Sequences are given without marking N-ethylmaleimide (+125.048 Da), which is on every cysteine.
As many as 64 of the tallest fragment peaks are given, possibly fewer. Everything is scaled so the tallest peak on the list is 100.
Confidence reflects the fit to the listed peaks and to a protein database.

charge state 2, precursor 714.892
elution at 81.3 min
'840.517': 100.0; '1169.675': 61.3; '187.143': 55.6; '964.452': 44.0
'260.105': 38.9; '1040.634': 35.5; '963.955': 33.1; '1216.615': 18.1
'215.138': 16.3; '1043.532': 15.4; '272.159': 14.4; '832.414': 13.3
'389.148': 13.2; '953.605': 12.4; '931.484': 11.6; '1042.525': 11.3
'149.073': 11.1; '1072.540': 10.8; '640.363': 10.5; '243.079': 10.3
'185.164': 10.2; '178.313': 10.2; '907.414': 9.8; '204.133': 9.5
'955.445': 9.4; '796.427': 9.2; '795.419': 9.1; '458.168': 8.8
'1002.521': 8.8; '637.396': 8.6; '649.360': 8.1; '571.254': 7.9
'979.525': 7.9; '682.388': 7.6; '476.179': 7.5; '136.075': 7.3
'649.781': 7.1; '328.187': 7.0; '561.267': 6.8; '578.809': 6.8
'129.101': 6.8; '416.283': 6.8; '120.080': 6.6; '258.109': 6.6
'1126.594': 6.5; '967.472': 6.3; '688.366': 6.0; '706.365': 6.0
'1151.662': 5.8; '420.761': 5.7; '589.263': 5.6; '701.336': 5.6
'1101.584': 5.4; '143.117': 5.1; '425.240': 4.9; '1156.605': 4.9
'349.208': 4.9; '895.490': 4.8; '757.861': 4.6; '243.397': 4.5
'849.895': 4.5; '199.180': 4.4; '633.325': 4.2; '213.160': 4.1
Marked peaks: 840.517 y8, 1169.675 y11, 260.105 b2, 1040.634 y10, 389.148 b3, 953.605 y9, 640.363 y12-H2O 2+, 243.079 b2-NH3, 185.164 int VL-CO, 204.133 y2, 458.168 b4-H2O, 571.254 b5-H2O, 476.179 b4, 328.187 int IDV, 561.267 a5, 129.101 y1-H2O, 416.283 y4, 258.109 int QE, 1151.662 y11-H2O, 420.761 y8 2+, 589.263 b5, 425.240 int PIDV, 213.160 int VL
Sequence: MQESLPIDVLVGK (99%)
Modified residues: none
Matched intensity: 46%
Bond coverage: 6 of 12
Measured neutral mass: 1427.769 Da
Order taken from the database: M1-Q2, P6-V9, L10-V11, G12-K13

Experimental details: The study's record names Yarrowia lipolytica and Rhodotorula toruloides. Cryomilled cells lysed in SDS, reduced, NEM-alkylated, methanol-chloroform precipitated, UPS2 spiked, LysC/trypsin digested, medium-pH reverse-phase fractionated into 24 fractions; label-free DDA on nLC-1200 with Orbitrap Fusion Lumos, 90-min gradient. The sample: strain: IFO0880; material: cells; method: label-free data-dependent acquisition, Orbitrap Fusion Lumos. Digestion enzyme: trypsin. Fragmentation used: HCD.